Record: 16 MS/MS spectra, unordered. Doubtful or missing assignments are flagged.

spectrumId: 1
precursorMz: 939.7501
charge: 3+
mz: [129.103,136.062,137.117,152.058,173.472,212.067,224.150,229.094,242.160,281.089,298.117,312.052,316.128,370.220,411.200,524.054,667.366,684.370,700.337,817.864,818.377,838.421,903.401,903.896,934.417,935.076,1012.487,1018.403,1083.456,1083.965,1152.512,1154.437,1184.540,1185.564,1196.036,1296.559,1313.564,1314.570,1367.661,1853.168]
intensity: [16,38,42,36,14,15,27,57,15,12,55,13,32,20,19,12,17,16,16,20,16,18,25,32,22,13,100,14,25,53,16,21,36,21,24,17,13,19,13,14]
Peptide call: no reliable match

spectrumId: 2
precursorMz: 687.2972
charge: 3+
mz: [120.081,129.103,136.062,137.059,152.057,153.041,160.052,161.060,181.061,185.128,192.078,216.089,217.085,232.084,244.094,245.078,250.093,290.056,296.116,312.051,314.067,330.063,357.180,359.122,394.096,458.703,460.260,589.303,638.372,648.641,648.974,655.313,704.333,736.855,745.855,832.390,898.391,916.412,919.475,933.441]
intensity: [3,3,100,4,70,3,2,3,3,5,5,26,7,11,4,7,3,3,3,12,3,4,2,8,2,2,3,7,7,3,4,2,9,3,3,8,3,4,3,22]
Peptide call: DENIHTS[Phospho]HITQDEFQR[Label:13C(6)15N(4)]
Confidence in the match: 0.75
Other possibilities: DENIHT[Phospho]SHITQDEFQR[Label:13C(6)15N(4)], 0.25
Explained peaks (first sequence): [(185.128, "y_1"), (460.260, "y_3"), (589.303, "y_4"), (704.333, "y_5"), (832.390, "y_6"), (933.441, "y_7"), (245.078, "b_2"), (359.122, "b_3"), (745.855, "y_12-H3PO4^2+"), (916.412, "b_8-H3PO4"), (458.703, "b_8-H3PO4^2+"), (217.085, "a_2"), (357.180, "int. ENI"), (120.081, "imm(F)")]

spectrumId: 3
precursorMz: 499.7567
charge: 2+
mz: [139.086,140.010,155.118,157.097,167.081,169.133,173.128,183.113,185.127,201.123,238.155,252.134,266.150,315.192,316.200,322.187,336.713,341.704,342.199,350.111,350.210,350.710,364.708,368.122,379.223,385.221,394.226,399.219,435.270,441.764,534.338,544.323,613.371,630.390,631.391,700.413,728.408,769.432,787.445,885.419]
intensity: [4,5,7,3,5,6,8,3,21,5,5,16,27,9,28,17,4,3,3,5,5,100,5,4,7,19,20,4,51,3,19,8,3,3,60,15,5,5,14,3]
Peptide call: LSS[Phospho]PVLHR[Label:13C(6)15N(4)]
Confidence in the match: 0.99
Calculated monoisotopic mass: 997.4986 Da
Explained peaks: [(185.127, "y_1"), (322.187, "y_2"), (435.270, "y_3"), (534.338, "y_4"), (631.391, "y_5"), (316.200, "y_5^2+"), (885.419, "y_7"), (201.123, "b_2"), (368.122, "b_3"), (700.413, "y_6-H3PO4"), (350.710, "y_6-H3PO4^2+"), (787.445, "y_7-H3PO4"), (394.226, "y_7-H3PO4^2+"), (183.113, "b_2-H2O"), (350.111, "b_3-H2O"), (173.128, "a_2")]

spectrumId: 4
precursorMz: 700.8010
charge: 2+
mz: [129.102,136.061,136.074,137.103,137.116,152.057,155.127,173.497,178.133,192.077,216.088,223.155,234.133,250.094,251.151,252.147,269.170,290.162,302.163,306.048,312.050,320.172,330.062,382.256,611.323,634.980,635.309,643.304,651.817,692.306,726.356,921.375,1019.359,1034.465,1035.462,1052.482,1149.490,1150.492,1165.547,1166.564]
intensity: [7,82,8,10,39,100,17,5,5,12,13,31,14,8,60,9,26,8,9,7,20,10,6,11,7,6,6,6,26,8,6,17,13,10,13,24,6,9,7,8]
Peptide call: HLS[Phospho]QEDNDLNK[Label:13C(6)15N(2)]
Confidence in the match: 0.99
Calculated monoisotopic mass: 1399.5860 Da
Explained peaks: [(155.127, "y_1"), (269.170, "y_2"), (382.256, "y_3"), (611.323, "y_5"), (726.356, "y_6"), (251.151, "b_2"), (1019.359, "b_8"), (137.116, "y_1-H2O"), (252.147, "y_2-NH3"), (1052.482, "y_9-H3PO4"), (1165.547, "y_10-H3PO4"), (320.172, "b_3-H3PO4"), (921.375, "b_8-H3PO4"), (1034.465, "b_9-H3PO4"), (223.155, "a_2"), (651.817, "parent-H3PO4^2+"), (692.306, "parent-NH3^2+"), (1166.564, "y_10-H3PO4 M+1")]

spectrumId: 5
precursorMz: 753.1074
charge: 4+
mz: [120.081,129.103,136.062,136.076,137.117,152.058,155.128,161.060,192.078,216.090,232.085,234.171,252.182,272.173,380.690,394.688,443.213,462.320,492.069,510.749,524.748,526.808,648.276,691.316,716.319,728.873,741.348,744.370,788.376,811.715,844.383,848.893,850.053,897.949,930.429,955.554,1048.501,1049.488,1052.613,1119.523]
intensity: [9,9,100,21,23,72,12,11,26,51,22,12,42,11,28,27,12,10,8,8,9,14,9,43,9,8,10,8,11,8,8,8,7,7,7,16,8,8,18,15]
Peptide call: no peptide assigned

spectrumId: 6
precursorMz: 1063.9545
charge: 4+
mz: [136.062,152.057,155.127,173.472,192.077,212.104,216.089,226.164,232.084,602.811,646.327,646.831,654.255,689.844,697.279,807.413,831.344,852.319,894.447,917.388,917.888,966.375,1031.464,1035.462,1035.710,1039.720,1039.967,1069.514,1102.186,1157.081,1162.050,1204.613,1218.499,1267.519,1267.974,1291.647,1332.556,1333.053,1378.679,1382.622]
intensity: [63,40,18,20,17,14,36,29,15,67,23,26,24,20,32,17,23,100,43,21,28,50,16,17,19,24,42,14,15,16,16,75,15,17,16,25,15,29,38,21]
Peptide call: unidentified

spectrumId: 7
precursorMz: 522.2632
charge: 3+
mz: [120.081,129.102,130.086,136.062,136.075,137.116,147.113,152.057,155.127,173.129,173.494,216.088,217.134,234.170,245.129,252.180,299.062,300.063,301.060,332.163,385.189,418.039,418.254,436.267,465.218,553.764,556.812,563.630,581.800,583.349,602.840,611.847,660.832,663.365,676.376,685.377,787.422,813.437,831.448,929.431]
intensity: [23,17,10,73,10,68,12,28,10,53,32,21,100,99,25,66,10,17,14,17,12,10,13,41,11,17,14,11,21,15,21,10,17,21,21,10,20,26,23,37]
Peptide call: PFSAPK[Label:13C(6)15N(2)]PQTS[Phospho]PSPK[Label:13C(6)15N(2)]
Confidence in the match: 0.85
Other possibilities: PFSAPK[Label:13C(6)15N(2)]PQT[Phospho]SPSPK[Label:13C(6)15N(2)], 0.10
Calculated monoisotopic mass: 1563.7669 Da
Explained peaks (first sequence): [(155.127, "y_1"), (252.180, "y_2"), (436.267, "y_4"), (929.431, "y_8"), (465.218, "y_8^2+"), (581.800, "y_10^2+"), (660.832, "y_12^2+"), (245.129, "b_2"), (332.163, "b_3"), (137.116, "y_1-H2O"), (234.170, "y_2-H2O"), (418.254, "y_4-H2O"), (831.448, "y_8-H3PO4"), (611.847, "y_12-H3PO4^2+"), (685.377, "y_13-H3PO4^2+"), (385.189, "b_4-H2O"), (217.134, "a_2"), (120.081, "imm(F)")]

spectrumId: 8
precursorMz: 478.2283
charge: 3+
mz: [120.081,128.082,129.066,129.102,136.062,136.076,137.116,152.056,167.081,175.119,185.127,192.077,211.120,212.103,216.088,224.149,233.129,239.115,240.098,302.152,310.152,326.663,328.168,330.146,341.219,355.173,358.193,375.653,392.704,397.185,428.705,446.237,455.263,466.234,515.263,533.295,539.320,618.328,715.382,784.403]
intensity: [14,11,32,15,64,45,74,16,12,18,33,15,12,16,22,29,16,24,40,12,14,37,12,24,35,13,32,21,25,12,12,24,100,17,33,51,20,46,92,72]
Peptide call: QQASK[Label:13C(6)15N(2)]S[Phospho]PYNGVR[Label:13C(6)15N(4)]
Confidence in the match: 0.90
Other possibilities: QQAS[Phospho]K[Label:13C(6)15N(2)]SPYNGVR[Label:13C(6)15N(4)], 0.10
Calculated monoisotopic mass: 1431.6627 Da
Explained peaks (first sequence): [(185.127, "y_1"), (341.219, "y_3"), (455.263, "y_4"), (618.328, "y_5"), (715.382, "y_6"), (358.193, "y_6^2+"), (328.168, "b_3"), (784.403, "y_7-H3PO4"), (392.704, "y_7-H3PO4^2+"), (239.115, "b_2-H2O"), (240.098, "b_2-NH3"), (310.152, "b_3-H2O"), (397.185, "b_4-H2O"), (533.295, "b_5-H2O"), (224.149, "int. SK[Label:13C(6)15N(2)]"), (136.076, "imm(Y)")]

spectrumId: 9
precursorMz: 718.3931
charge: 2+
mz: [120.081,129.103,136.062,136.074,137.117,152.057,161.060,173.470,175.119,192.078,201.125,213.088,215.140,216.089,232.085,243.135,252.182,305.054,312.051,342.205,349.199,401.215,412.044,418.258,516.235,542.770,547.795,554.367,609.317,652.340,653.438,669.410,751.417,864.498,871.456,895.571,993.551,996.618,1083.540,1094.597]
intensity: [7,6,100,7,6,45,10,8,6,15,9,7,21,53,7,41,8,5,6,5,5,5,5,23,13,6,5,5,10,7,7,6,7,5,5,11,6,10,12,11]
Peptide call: LEVTEIVK[Label:13C(6)15N(2)]PS[Phospho]PK[Label:13C(6)15N(2)]
Confidence in the match: 0.99
Calculated monoisotopic mass: 1434.7706 Da
Explained peaks: [(252.182, "y_2"), (516.235, "y_4"), (652.340, "y_5"), (751.417, "y_6"), (864.498, "y_7"), (993.551, "y_8"), (1094.597, "y_9"), (547.795, "y_9^2+"), (243.135, "b_2"), (342.205, "b_3"), (137.117, "y_1-H2O"), (418.258, "y_4-H3PO4"), (554.367, "y_5-H3PO4"), (653.438, "y_6-H3PO4"), (895.571, "y_8-H3PO4"), (996.618, "y_9-H3PO4"), (215.140, "a_2"), (669.410, "parent-H3PO4^2+")]

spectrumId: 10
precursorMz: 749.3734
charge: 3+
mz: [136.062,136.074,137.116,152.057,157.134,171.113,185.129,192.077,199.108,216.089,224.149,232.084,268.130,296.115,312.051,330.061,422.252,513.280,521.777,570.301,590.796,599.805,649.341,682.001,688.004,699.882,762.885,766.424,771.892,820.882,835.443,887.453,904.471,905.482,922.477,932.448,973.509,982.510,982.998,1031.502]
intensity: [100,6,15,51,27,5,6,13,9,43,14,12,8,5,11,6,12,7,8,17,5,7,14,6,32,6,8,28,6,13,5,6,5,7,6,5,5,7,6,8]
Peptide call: no confident match

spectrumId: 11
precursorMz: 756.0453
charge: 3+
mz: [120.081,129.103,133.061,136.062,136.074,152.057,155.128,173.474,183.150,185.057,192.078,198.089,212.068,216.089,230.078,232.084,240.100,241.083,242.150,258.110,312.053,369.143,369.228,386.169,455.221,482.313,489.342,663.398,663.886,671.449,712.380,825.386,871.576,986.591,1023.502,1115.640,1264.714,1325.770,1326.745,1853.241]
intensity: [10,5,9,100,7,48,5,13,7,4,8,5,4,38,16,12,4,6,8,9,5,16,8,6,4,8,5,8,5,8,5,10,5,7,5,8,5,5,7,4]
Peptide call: QEQINTEPLEDTVLS[Phospho]PTK[Label:13C(6)15N(2)]K[Label:13C(6)15N(2)]
Confidence in the match: 0.98
Calculated monoisotopic mass: 2265.1112 Da
Explained peaks: [(155.128, "y_1"), (489.342, "y_4"), (712.380, "y_12^2+"), (258.110, "b_2"), (386.169, "b_3"), (671.449, "y_6-H3PO4"), (986.591, "y_9-H3PO4"), (1115.640, "y_10-H3PO4"), (1325.770, "y_12-H3PO4"), (663.398, "y_12-H3PO4^2+"), (240.100, "b_2-H2O"), (241.083, "b_2-NH3"), (369.143, "b_3-NH3"), (825.386, "b_7-H2O"), (455.221, "int. PLED")]

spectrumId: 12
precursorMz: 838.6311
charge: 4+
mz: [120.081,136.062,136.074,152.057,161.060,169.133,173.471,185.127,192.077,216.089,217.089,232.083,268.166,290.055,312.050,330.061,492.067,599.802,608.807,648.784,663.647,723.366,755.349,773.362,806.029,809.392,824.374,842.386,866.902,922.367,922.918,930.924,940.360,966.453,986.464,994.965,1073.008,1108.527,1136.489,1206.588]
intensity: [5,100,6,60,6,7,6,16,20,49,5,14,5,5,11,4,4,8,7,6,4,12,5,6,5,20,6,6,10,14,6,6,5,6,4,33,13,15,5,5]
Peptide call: none found

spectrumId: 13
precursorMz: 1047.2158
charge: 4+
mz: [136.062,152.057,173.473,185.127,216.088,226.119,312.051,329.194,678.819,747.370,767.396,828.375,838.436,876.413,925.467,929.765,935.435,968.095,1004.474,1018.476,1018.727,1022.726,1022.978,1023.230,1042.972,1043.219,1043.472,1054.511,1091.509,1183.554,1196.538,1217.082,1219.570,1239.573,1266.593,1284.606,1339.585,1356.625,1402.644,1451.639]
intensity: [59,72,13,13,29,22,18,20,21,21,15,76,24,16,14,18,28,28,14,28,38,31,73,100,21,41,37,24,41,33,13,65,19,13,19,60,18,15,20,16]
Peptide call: no reliable match

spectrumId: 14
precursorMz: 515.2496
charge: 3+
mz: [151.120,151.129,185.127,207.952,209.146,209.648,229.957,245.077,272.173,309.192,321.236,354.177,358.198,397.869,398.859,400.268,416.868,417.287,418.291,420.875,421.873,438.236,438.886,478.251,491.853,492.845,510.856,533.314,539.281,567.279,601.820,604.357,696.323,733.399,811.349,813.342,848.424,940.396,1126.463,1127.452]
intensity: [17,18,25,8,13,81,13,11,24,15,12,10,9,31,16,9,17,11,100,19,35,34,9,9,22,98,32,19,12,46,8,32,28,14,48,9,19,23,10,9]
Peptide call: R[Label:13C(6)15N(4)]AAEEEDEADPK[Label:13C(6)15N(2)]R[Label:13C(6)15N(4)]
Confidence in the match: 0.99
Calculated monoisotopic mass: 1542.7269 Da
Explained peaks: [(185.127, "y_1"), (321.236, "y_2"), (418.291, "y_3"), (209.648, "y_3^2+"), (533.314, "y_4"), (604.357, "y_5"), (733.399, "y_6"), (848.424, "y_7"), (309.192, "b_3"), (438.236, "b_4"), (567.279, "b_5"), (696.323, "b_6"), (811.349, "b_7"), (940.396, "b_8"), (1126.463, "b_10"), (358.198, "y_6-H2O^2+"), (539.281, "a_5"), (245.077, "int. ED"), (1127.452, "b_10 M+1")]

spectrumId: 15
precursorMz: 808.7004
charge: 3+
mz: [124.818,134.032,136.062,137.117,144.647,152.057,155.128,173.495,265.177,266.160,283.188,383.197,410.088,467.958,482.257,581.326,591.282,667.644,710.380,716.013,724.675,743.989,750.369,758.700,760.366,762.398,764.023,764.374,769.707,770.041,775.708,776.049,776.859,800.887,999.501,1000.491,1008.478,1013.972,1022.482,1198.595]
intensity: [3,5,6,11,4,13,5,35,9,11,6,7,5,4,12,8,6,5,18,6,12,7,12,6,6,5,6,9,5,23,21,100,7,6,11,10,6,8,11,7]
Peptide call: none found

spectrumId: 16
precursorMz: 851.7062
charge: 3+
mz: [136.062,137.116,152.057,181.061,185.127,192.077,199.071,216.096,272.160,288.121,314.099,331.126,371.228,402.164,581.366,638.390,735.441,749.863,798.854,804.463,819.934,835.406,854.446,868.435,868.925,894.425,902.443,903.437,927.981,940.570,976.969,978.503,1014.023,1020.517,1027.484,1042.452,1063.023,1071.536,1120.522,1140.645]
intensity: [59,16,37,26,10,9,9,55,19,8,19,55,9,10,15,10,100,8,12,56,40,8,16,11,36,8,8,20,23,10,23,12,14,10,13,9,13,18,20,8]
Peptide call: SQDATFS[Phospho]PGSEQAEK[Label:13C(6)15N(2)]S[Phospho]PGPIVSR[Label:13C(6)15N(4)]
Confidence in the match: 0.99
Calculated monoisotopic mass: 2552.0952 Da
Explained peaks: [(185.127, "y_1"), (272.160, "y_2"), (371.228, "y_3"), (581.366, "y_5"), (638.390, "y_6"), (735.441, "y_7"), (902.443, "y_8"), (868.925, "y_16^2+"), (216.096, "b_2"), (331.126, "b_3"), (402.164, "b_4"), (804.463, "y_8-H3PO4"), (940.570, "y_9-H3PO4"), (1140.645, "y_11-H3PO4"), (819.934, "y_16-H3PO4^2+"), (903.437, "y_17-H3PO4^2+"), (976.969, "y_18-H3PO4^2+"), (1027.484, "y_19-H3PO4^2+"), (1120.522, "y_21-H3PO4^2+"), (199.071, "b_2-NH3"), (314.099, "b_3-NH3"), (288.121, "int. DAT")]

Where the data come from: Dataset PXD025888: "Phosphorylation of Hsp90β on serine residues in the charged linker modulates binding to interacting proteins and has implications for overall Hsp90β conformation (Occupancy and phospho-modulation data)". Origin (species): Homo sapiens. The instrument used was Orbitrap Fusion.